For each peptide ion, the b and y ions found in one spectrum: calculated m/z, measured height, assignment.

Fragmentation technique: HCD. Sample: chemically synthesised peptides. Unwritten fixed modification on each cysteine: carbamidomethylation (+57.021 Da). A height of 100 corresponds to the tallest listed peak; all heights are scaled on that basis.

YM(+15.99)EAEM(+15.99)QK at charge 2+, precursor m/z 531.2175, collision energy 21
> 147.113, 4.82 [y1]
> 311.106, 41.21 [b2]
> 422.207, 4.73 [y3]
> 440.149, 16.13 [b3]
> 449.686, 16.02 [y7^2]
> 511.186, 3.96 [b4]
> 551.249, 10.41 [y4]
> 622.286, 16.96 [y5]
> 751.329, 100.00 [y6]
> 898.365, 11.54 [y7]
> 915.322, 3.45 [b7]

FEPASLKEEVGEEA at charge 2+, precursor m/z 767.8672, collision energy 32
> 219.098, 36.28 [y2]
> 277.118, 100.00 [b2]
> 374.171, 7.13 [b3]
> 405.162, 8.01 [y4]
> 504.230, 8.28 [y5]
> 594.301, 6.99 [b11^2]
> 629.812, 73.97 [y12^2]
> 890.410, 30.47 [y8]
> 902.462, 8.56 [b8]
> 1003.494, 17.52 [y9]
> 1031.504, 10.67 [b9]
> 1090.526, 50.49 [y10]
> 1130.573, 16.98 [b10]
> 1161.563, 24.93 [y11]
> 1258.616, 72.02 [y12]
> 1316.637, 7.30 [b12]

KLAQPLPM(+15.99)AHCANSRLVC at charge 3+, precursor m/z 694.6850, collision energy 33
> 179.048, 100.00 [y1]
> 242.186, 15.23 [b2]
> 278.117, 7.26 [y2]
> 313.223, 11.03 [b3]
> 374.739, 2.64 [b7^2]
> 441.282, 7.71 [b4]
> 547.302, 2.88 [y4]
> 558.755, 15.87 [y9^2]
> 594.274, 7.65 [y10^2]
> 634.334, 6.88 [y5]
> 651.419, 11.41 [b6]
> 667.792, 5.57 [y11^2]
> 716.318, 98.59 [y12^2]
> 748.377, 13.52 [y6]
> 772.860, 8.24 [y13^2]
> 819.414, 28.08 [y7]
> 821.387, 48.43 [y14^2]
> 920.934, 10.65 [y16^2]
> 977.476, 3.14 [y17^2]
> 979.445, 38.16 [y8]
> 1116.504, 14.37 [y9]
> 1187.541, 11.49 [y10]
> 1431.629, 5.03 [y12]

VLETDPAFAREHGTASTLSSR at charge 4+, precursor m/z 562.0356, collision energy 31
> 175.119, 4.11 [y1]
> 213.160, 31.01 [b2]
> 262.151, 1.00 [y2]
> 342.202, 2.46 [b3]
> 349.183, 9.45 [y3]
> 462.267, 8.10 [y4]
> 475.237, 1.77 [b13^3]
> 507.259, 0.81 [y14^3]
> 508.760, 2.93 [y10^2]
> 558.277, 4.68 [b5]
> 563.289, 90.82 [y16^3]
> 601.631, 11.74 [y17^3]
> 615.312, 0.72 [b11^2]
> 635.313, 12.13 [y18^3]
> 650.347, 15.52 [y6]
> 651.331, 8.77 [y12^2]
> 678.328, 24.72 [y19^3]
> 686.850, 17.70 [y13^2]
> 712.352, 1.71 [b13^2]
> 716.022, 10.28 [y20^3]
> 721.384, 14.21 [y7]
> 760.384, 31.30 [y14^2]
> 795.903, 20.73 [y15^2]
> 822.432, 7.76 [y8]
> 844.429, 100.00 [y16^2]
> 879.453, 13.96 [y9]
> 901.943, 19.35 [y17^2]
> 944.472, 0.85 [b9]
> 952.466, 17.88 [y18^2]
> 1016.512, 1.69 [y10]
> 1016.988, 2.27 [y19^2]

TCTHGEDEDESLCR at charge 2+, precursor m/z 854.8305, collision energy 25
> 262.086, 14.84 [b2]
> 335.150, 5.24 [y2]
> 363.133, 10.12 [b3]
> 448.234, 3.47 [y3]
> 500.192, 38.65 [b4]
> 535.266, 20.58 [y4]
> 557.214, 14.92 [b5]
> 664.308, 29.88 [y5]
> 673.768, 83.79 [y11^2]
> 686.256, 20.51 [b6]
> 724.291, 87.26 [y12^2]
> 779.335, 14.73 [y6]
> 801.283, 17.75 [b7]
> 804.307, 30.88 [y13^2]
> 908.378, 28.00 [y7]
> 930.326, 6.88 [b8]
> 1023.405, 20.41 [y8]
> 1045.353, 19.89 [b9]
> 1152.447, 19.07 [y9]
> 1174.395, 13.61 [b10]
> 1209.469, 100.00 [y10]
> 1346.528, 21.95 [y11]
> 1447.575, 12.32 [y12]

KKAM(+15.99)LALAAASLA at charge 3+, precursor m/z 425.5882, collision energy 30
> 129.102, 41.58 [b2^2]
> 203.139, 55.76 [y2]
> 330.199, 13.96 [b6^2]
> 386.741, 20.25 [b7^2]
> 422.260, 82.76 [b8^2]
> 457.778, 100.00 [b9^2]
> 475.270, 7.29 [b4]
> 493.297, 29.37 [b10^2]
> 536.813, 15.08 [b11^2]
> 588.354, 7.21 [b5]
> 659.391, 24.74 [b6]
> 772.475, 20.73 [b7]
> 843.512, 35.03 [b8]
> 914.549, 29.76 [b9]
> 985.586, 11.65 [b10]

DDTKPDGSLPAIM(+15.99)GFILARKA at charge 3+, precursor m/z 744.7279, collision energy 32
> 218.150, 5.93 [y2]
> 223.148, 1.09 [y4^2]
> 231.061, 11.21 [b2]
> 279.690, 1.67 [y5^2]
> 332.109, 10.52 [b3]
> 336.232, 3.62 [y6^2]
> 374.251, 10.31 [y3]
> 408.672, 2.56 [b8^2]
> 409.766, 4.37 [y7^2]
> 438.277, 13.75 [y8^2]
> 445.288, 31.71 [y4]
> 460.204, 3.81 [b4]
> 465.214, 6.93 [b9^2]
> 511.794, 22.74 [y9^2]
> 513.741, 11.59 [b10^2]
> 549.259, 14.97 [b11^2]
> 557.257, 2.23 [b5]
> 558.372, 57.28 [y5]
> 568.336, 15.23 [y10^2]
> 603.855, 3.35 [y11^2]
> 605.801, 5.95 [b12^2]
> 652.381, 60.55 [y12^2]
> 671.456, 51.95 [y6]
> 672.284, 4.32 [b6]
> 679.319, 3.89 [b13^2]
> 707.830, 2.88 [b14^2]
> 708.923, 4.32 [y13^2]
> 752.439, 2.65 [y14^2]
> 780.950, 8.53 [y15^2]
> 816.337, 14.86 [b8]
> 818.525, 22.73 [y7]
> 838.464, 4.54 [y16^2]
> 875.546, 100.00 [y8]
> 886.990, 65.67 [y17^2]
> 929.421, 55.03 [b9]
> 1022.582, 50.05 [y9]
> 1097.511, 41.58 [b11]
> 1135.666, 8.90 [y10]
> 1206.703, 5.68 [y11]
> 1210.595, 10.88 [b12]
> 1303.755, 21.58 [y12]

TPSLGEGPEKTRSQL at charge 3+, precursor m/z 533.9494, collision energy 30
> 132.102, 29.45 [y1]
> 199.108, 16.43 [b2]
> 286.140, 3.90 [b3]
> 366.722, 2.06 [y6^2]
> 399.224, 2.86 [b4]
> 479.769, 4.16 [y8^2]
> 508.280, 19.55 [y9^2]
> 572.801, 4.37 [y10^2]
> 601.312, 46.16 [y11^2]
> 604.341, 5.01 [y5]
> 657.854, 25.47 [y12^2]
> 701.370, 100.00 [y13^2]
> 749.897, 25.84 [y14^2]
> 958.532, 2.94 [y8]
> 1015.553, 2.58 [y9]

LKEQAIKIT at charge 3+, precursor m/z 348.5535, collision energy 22
> 120.066, 16.92 [y1]
> 186.118, 0.63 [b3^2]
> 233.150, 4.83 [y2]
> 237.668, 3.16 [y4^2]
> 242.186, 14.12 [b2]
> 250.147, 2.41 [b4^2]
> 273.186, 1.96 [y5^2]
> 285.666, 3.34 [b5^2]
> 337.216, 3.57 [y6^2]
> 342.208, 0.22 [b6^2]
> 361.245, 23.68 [y3]
> 371.229, 2.22 [b3]
> 401.737, 1.21 [y7^2]
> 406.255, 13.20 [b7^2]
> 462.797, 7.82 [b8^2]
> 465.785, 100.00 [y8^2]
> 474.329, 21.66 [y4]
> 499.287, 3.39 [b4]
> 545.366, 7.73 [y5]
> 570.325, 9.34 [b5]
> 673.424, 0.93 [y6]
> 683.409, 6.03 [b6]
> 802.467, 1.39 [y7]
> 811.504, 4.02 [b7]

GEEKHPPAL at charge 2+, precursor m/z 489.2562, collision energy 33
> 132.102, 6.04 [y1]
> 187.071, 19.91 [b2]
> 203.139, 3.78 [y2]
> 291.138, 1.25 [b5^2]
> 300.192, 27.64 [y3]
> 316.114, 2.65 [b3]
> 331.703, 0.65 [y6^2]
> 339.664, 6.37 [b6^2]
> 388.190, 3.91 [b7^2]
> 396.224, 5.85 [y7^2]
> 397.245, 100.00 [y4]
> 423.709, 11.05 [b8^2]
> 444.209, 2.29 [b4]
> 460.745, 1.22 [y8^2]
> 534.303, 6.30 [y5]
> 581.268, 15.78 [b5]
> 662.398, 4.50 [y6]
> 678.321, 8.39 [b6]
> 775.373, 0.35 [b7]
> 791.441, 8.14 [y7]
> 846.410, 2.93 [b8]